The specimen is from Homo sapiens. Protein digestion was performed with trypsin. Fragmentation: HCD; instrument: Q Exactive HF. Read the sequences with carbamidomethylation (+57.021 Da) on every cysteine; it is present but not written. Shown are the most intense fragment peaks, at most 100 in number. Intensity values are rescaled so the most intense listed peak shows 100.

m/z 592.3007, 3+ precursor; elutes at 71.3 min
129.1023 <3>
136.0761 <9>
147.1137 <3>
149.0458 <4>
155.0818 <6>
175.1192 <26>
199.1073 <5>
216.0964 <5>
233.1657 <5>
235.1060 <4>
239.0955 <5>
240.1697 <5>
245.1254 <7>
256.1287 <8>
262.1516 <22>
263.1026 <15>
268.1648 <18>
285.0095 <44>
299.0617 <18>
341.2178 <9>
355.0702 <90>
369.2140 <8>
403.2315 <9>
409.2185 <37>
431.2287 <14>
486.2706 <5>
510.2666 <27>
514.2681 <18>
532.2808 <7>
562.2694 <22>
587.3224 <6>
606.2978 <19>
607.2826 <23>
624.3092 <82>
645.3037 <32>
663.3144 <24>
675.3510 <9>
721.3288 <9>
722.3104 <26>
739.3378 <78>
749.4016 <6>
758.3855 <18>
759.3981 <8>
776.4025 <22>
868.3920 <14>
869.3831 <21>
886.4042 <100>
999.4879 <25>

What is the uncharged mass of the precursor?
1773.880 Da = 3 × (m/z − 1.00728).

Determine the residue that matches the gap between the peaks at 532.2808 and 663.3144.
The distance between the peaks is 131.0336, which fits the residue mass of methionine (M), 131.0405.

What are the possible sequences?
1) TPGIYMLIFDNTFSR (99%)

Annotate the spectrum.
175.1192 y1; 262.1516 y2; 409.2185 y3; 510.2666 y4; 624.3092 y5; 739.3378 y6; 886.4042 y7; 999.4879 y8; 199.1073 b2; 256.1287 b3; 369.2140 b4; 532.2808 b5; 663.3144 b6; 776.4025 b7; 245.1254 y2-NH3; 606.2978 y5-H2O; 607.2826 y5-NH3; 721.3288 y6-H2O; 722.3104 y6-NH3; 868.3920 y7-H2O; 869.3831 y7-NH3; 514.2681 b5-H2O; 645.3037 b6-H2O; 758.3855 b7-H2O; 341.2178 a4; 155.0818 PG internal; 216.0964 NT internal; 235.1060 FS internal; 263.1026 FD internal; 268.1648 PGI internal; 431.2287 PGIY internal; 562.2694 PGIYM internal; 675.3510 PGIYML internal; 136.0761 imm Y

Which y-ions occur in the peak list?
y1, y2, y3, y4, y5, y6, y7 and y8.